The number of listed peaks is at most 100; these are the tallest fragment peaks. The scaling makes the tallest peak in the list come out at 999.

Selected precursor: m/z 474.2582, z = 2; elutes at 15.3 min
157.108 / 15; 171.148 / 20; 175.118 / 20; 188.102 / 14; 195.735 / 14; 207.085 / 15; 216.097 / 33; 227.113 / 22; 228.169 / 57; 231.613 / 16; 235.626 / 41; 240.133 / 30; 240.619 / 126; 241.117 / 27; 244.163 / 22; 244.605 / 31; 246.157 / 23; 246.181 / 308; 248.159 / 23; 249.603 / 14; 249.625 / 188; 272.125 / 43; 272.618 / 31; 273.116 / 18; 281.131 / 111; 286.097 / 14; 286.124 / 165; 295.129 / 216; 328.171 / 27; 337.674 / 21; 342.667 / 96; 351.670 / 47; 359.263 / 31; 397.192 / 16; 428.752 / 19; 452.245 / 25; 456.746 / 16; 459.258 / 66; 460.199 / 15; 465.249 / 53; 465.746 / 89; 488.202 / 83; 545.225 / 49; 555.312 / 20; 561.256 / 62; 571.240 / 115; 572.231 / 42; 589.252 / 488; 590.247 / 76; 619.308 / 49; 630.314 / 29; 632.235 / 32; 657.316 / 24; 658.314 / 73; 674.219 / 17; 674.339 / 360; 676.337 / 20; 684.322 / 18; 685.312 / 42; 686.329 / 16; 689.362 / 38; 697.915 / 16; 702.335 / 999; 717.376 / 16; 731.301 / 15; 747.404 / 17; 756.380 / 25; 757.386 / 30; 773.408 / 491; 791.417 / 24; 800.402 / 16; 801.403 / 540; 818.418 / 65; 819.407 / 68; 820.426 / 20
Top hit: RGNC(cam)TLVK, probability 99%
PTMs: carbamidomethylation on C4
Elemental formula: C38H70N14O12S
Calculated monoisotopic mass: 946.5018 Da
Error: +0.0 ppm
Matched intensity: 70%
Bond coverage: 5 of 7
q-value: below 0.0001
Protein: Uncharacterized lipoprotein aq_615 (aq_615, O66867)
Location: 106-113
Measured neutral mass: 946.502 Da
Residues the ladder does not order: R1-N3
Peaks accounted for:
* 702.34 = b6
* 801.40 = b7
* 773.41 = a7
* 589.25 = b5
* 674.34 = a6
* 246.18 = y2
* 295.13 = b5++
* 286.12 = b5-H2O++
* 571.24 = b5-H2O
* 342.67 = b6-H2O++
* 465.75 = precursor-NH3++
* 488.20 = b4
* 561.26 = a5
* 228.17 = y2-H2O
* 465.25 = precursor-H2O++
* 351.67 = b6++
* 685.31 = b6-NH3
* 244.61 = b4++
* 359.26 = y3
* 328.17 = b3
* 684.32 = b6-H2O

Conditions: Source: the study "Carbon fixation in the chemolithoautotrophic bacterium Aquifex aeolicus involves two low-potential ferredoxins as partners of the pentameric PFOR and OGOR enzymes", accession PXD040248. Organism(s): Aquifex aeolicus. Recorded for this sample: strain: VF5; material: cells; medium: SME mineral medium with thiosulfate under H2/CO2; time: late exponential phase; extract: total protein extract (5% SDS), S-Trap digestion. Enzymatic digestion was performed using trypsin. For these measurements the instrument was Q Exactive and fragmentation was done by HCD.